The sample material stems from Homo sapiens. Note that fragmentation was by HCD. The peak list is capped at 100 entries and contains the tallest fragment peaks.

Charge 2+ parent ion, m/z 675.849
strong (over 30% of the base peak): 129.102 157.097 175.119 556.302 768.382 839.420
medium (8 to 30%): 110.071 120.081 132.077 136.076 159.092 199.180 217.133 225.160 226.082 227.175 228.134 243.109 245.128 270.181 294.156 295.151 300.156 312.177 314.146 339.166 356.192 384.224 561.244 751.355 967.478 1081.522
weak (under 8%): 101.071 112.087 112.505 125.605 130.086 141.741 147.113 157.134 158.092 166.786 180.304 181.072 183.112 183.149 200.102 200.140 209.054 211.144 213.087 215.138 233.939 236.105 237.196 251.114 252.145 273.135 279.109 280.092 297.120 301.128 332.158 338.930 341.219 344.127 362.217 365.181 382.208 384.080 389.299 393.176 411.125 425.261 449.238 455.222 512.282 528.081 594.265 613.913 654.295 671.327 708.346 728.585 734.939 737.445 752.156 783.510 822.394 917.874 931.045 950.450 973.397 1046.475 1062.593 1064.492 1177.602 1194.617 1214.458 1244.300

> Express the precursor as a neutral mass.
1349.683 Da, which is the difference m/z − 1.00728 multiplied by 2.

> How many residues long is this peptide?
The peptide is 11 residues long.

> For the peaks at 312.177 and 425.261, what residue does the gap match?
The spacing comes out at 113.084. That corresponds to leucine or isoleucine (L/I), residue mass 113.084.

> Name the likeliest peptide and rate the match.
[Carbamyl]-LLNQAPDMLHR
Conf.: very strong, 99%

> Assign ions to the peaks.
imm Q at 101.071; imm H at 110.071; imm R-NH3 at 112.087; a1 at 129.102; b1 at 157.097; y1-NH3 at 158.092; y1 at 175.119; internal-QA at 200.102; internal-LN-CO at 200.140; internal-PD at 213.087; internal-LN at 228.134; internal-NQ at 243.109; b2 at 270.181; y2-NH3 at 295.151; y2 at 312.177; internal-NQA at 314.146; internal-PDM at 344.127; internal-LNQ at 356.192; b3 at 384.224; y3 at 425.261; b4 at 512.282; y4 at 556.302; y5 at 671.327; y6-NH3 at 751.355; y6 at 768.382; y7-NH3 at 822.394; y7 at 839.420; y8-NH3 at 950.450; y8 at 967.478; y9-NH3 at 1064.492; y9 at 1081.522